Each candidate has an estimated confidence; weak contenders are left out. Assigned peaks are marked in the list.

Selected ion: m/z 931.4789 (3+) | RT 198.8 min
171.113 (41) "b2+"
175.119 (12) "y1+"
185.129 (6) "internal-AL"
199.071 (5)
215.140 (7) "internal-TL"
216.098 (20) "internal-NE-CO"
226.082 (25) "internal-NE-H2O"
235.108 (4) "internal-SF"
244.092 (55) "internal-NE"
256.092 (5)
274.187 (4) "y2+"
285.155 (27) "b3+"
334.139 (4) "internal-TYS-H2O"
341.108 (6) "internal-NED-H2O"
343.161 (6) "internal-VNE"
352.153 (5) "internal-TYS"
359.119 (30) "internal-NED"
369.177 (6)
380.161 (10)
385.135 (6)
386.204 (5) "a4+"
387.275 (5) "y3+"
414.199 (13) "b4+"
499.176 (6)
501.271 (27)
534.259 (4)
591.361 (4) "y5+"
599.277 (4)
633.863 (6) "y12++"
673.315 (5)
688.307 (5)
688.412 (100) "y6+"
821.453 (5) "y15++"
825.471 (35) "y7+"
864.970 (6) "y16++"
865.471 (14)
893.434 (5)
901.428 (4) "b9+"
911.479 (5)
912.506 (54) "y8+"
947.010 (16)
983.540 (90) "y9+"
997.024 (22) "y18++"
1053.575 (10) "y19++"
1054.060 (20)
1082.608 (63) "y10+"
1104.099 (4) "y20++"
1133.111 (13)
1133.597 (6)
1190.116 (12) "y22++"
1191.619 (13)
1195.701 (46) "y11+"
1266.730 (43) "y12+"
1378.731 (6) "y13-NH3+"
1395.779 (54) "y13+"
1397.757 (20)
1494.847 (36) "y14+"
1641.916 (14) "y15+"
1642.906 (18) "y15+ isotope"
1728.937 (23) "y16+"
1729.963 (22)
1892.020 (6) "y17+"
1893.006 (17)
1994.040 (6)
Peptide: AVNEDGTLTYSFVEALVASHPGFIVR, 0.99
Chemical formula: C127H194N32O39 | Monoisotopic mass: 2791.4181 Da | Intensity explained: 80% | Backbone bonds with an ion: 22 of 25 | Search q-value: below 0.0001 | From protein: cytochrome-c oxidase (ccoN1, Q9I3G3) | Residues: 413-438 | Observed mass: 2791.415 Da

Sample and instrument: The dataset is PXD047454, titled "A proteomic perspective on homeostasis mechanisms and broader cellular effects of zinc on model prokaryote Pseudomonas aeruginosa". Origin (species): Pseudomonas aeruginosa PAO1. Sample conditions: material: cells; medium: M9 minimal medium; time: 16 h (mid-log phase). The digesting enzyme was trypsin. Recorded on Q Exactive.